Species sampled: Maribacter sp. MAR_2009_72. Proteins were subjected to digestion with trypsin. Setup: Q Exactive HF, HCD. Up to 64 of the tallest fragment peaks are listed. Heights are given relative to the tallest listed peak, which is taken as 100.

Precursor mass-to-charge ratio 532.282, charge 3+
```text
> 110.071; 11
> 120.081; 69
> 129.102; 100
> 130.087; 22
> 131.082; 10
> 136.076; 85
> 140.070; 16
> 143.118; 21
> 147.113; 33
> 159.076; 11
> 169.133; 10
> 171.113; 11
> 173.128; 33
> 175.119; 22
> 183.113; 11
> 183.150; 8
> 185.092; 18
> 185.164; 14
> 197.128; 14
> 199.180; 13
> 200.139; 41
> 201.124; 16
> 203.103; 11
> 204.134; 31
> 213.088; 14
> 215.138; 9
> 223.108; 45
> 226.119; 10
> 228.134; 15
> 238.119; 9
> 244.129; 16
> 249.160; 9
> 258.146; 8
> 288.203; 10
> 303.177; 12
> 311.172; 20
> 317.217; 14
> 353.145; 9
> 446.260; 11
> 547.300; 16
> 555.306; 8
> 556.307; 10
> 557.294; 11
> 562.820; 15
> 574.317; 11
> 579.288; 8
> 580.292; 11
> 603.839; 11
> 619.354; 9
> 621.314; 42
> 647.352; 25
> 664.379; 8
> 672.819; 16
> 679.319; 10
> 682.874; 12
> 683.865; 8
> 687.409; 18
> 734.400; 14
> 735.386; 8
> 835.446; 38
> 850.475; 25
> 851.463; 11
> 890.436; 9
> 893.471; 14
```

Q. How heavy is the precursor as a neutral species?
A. 1593.824 Da, obtained as 3 × (m/z − 1.00728).

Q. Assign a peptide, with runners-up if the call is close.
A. ETASLDKYLQEIGK (0.99)

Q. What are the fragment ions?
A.
- y1-H2O, 129.102
- immonium Y, 136.076
- y1, 147.113
- y2, 204.134
- y11²⁺, 647.352
- y7, 850.475
- y1-NH3, 130.087
- y6, 687.409
- y9²⁺, 547.300
- y3, 317.217
- b2-H2O, 213.088
- y12²⁺, 682.874
- y4, 446.260
- y10²⁺, 603.839
- y5-NH3, 557.294
- y5, 574.317
- a2, 203.103
- y5-H2O, 556.307
- b8-H2O, 890.436

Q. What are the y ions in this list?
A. y1, y2, y3, y4, y5, y6, y7, y9, y10, y11 and y12.

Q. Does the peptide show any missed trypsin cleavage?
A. n = 1; after K7.

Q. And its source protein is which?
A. RNA polymerase primary sigma factor (SAMN05192540_0325, A0A1H4JFG5, Maribacter dokdonensis), residues 14 to 27; it is shared, with other genes numbering 2.